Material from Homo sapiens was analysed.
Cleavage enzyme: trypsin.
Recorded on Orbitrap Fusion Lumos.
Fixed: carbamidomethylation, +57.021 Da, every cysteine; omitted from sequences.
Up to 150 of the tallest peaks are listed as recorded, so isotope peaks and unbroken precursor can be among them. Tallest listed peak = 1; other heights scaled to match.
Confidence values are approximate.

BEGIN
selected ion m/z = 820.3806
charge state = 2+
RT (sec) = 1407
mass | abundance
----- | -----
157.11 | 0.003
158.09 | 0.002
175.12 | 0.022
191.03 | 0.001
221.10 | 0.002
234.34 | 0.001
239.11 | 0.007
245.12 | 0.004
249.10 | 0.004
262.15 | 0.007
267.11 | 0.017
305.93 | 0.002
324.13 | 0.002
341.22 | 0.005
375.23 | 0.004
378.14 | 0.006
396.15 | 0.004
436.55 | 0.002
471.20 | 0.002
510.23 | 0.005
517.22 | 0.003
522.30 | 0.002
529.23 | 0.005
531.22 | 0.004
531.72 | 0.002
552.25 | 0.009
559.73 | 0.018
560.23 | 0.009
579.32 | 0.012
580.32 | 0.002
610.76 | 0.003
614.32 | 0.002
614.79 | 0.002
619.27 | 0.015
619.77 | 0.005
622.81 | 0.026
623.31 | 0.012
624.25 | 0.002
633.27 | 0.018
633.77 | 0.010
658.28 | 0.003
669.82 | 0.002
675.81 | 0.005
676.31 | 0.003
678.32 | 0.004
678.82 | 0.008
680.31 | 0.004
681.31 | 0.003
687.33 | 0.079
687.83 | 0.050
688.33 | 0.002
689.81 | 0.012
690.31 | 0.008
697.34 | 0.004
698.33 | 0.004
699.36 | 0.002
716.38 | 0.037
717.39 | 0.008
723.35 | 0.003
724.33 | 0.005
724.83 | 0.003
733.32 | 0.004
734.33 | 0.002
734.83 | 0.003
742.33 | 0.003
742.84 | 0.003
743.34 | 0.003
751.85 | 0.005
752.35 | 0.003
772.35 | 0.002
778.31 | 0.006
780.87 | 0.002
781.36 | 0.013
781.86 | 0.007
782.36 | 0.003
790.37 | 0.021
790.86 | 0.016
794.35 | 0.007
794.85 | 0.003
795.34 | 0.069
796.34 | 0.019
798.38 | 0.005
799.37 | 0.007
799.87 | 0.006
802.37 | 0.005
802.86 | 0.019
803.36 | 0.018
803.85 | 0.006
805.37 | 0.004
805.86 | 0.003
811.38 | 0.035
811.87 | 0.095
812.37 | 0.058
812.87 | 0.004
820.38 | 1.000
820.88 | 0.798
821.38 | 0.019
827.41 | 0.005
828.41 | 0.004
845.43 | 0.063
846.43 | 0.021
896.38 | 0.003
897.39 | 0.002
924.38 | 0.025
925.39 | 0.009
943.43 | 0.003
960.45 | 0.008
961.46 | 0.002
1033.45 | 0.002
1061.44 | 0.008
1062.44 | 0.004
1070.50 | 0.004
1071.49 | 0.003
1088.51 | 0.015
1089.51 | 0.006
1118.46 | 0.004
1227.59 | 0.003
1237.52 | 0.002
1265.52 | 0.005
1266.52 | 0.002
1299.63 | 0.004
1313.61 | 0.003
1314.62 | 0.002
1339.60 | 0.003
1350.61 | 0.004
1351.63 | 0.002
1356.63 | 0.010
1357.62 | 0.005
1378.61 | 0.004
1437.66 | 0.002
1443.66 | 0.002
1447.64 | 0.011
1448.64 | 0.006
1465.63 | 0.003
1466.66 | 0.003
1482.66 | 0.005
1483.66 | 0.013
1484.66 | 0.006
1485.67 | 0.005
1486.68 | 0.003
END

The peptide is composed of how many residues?
13 residues in total.

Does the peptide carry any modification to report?
No, none.

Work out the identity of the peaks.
[(175.12, "y1"), (262.15, "y2"), (375.23, "y3"), (522.30, "y4"), (579.32, "y5"), (716.38, "y6"), (845.43, "y7"), (960.45, "y8"), (1088.51, "y9"), (622.81, "y10²⁺"), (687.33, "y11²⁺"), (751.85, "y12²⁺"), (267.11, "b2"), (396.15, "b3"), (552.25, "b4"), (680.31, "b5"), (795.34, "b6"), (924.38, "b7"), (1061.44, "b8"), (531.22, "b8²⁺"), (1118.46, "b9"), (559.73, "b9²⁺"), (1265.52, "b10"), (633.27, "b10²⁺"), (1378.61, "b11"), (689.81, "b11²⁺"), (733.32, "b12²⁺"), (157.11, "y1-H2O"), (158.09, "y1-NH3"), (245.12, "y2-NH3"), (699.36, "y6-NH3"), (827.41, "y7-H2O"), (943.43, "y8-NH3"), (1070.50, "y9-H2O"), (1071.49, "y9-NH3"), (1356.63, "y11-NH3"), (678.32, "y11-H2O²⁺"), (678.82, "y11-NH3²⁺"), (249.10, "b2-H2O"), (378.14, "b3-H2O"), (778.31, "b6-NH3"), (624.25, "b10-H2O²⁺"), (1447.64, "b12-H2O"), (239.11, "a2"), (896.38, "a7"), (1350.61, "a11"), (811.38, "precursor-H2O²⁺"), (811.87, "precursor-NH3²⁺"), (820.38, "precursor²⁺"), (471.20, "EHGF internal"), (529.23, "ERQD internal"), (531.72, "b8²⁺ iso1"), (560.23, "b9²⁺ iso1"), (580.32, "y5 iso1"), (623.31, "y10²⁺ iso1"), (633.77, "b10²⁺ iso1"), (681.31, "b5 iso1"), (687.83, "y11²⁺ iso1"), (690.31, "b11²⁺ iso1"), (717.39, "y6 iso1"), (752.35, "y12²⁺ iso1"), (796.34, "b6 iso1"), (812.37, "precursor-NH3²⁺ iso1"), (812.87, "precursor-NH3²⁺ iso2"), (820.88, "precursor²⁺ iso1"), (821.38, "precursor²⁺ iso2"), (828.41, "y7-H2O iso1"), (846.43, "y7 iso1"), (897.39, "a7 iso1"), (925.39, "b7 iso1"), (1062.44, "b8 iso1"), (1089.51, "y9 iso1"), (1266.52, "b10 iso1"), (1357.62, "y11-NH3 iso1"), (1448.64, "b12-H2O iso1")]

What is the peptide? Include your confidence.
HEERQDEHGFISR
ID confidence: 0.99
Other possibilities: none

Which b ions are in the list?
b2, b3, b4, b5, b6, b7, b8, b9, b10, b11 and b12.

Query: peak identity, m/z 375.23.
The identity of the m/z 375.23 peak is y3: the last 3 residues (ISR), charge 1+.

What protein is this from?
Alpha-crystallin B chain (CRYAB, P02511), residues 104 to 116.

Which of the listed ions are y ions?
y1, y2, y3, y4, y5, y6, y7, y8, y9, y10, y11 and y12.